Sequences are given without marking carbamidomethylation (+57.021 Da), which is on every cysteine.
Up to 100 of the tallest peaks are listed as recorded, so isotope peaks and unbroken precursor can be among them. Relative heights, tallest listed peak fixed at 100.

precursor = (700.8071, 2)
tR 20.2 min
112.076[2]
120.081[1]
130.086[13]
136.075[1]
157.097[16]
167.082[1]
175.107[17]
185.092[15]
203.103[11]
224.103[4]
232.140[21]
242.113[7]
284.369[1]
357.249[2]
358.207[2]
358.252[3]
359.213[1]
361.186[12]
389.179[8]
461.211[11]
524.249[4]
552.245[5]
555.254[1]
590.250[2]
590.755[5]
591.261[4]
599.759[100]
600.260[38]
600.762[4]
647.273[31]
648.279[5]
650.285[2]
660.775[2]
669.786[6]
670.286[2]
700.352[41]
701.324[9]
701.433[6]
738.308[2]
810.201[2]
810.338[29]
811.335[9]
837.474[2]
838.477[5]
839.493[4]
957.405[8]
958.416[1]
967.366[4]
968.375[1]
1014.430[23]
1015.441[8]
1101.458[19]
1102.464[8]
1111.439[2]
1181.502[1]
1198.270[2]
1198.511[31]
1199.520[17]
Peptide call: TTPSGFYGEGGDGR
P(correct): 0.99
Mods: none
Theoretical neutral mass: 1399.6004 Da
Mass error: -0.6 ppm
Backbone bonds with an ion: 10 of 13
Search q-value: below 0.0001
Taxon: Nezara viridula
Order not fixed by the main ion series: G10-D12, G13-R14
Labelled peaks: 120.081 [immonium F], 136.075 [immonium Y], 175.107 [a2], 185.092 [b2-H2O], 203.103 [b2], 224.103 [internal-PSG-H2O], 232.140 [y2], 242.113 [internal-PSG], 389.179 [internal-PSGF], 461.211 [y5], 552.245 [internal-PSGFY], 590.250 [y6], 590.755 [y12-H2O++], 591.261 [y12-H2O++ isotope], 599.759 [y12++], 600.260 [y12++ isotope], 600.762 [y12++ 2nd isotope], 647.273 [y7], 648.279 [y7 isotope], 650.285 [y13++], 810.338 [y8], 811.335 [y8 isotope], 957.405 [y9], 958.416 [y9 isotope], 1014.430 [y10], 1015.441 [y10 isotope], 1101.458 [y11], 1102.464 [y11 isotope], 1198.511 [y12], 1199.520 [y12 isotope]

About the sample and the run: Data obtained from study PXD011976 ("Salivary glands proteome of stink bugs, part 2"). Organism of origin: Nezara viridula. Sample conditions: material: salivary glands; sex and stage: mature female; extract: soluble protein extract, trypsin digest. Proteins were cut into peptides with trypsin. Note that the instrument was Q Exactive Plus.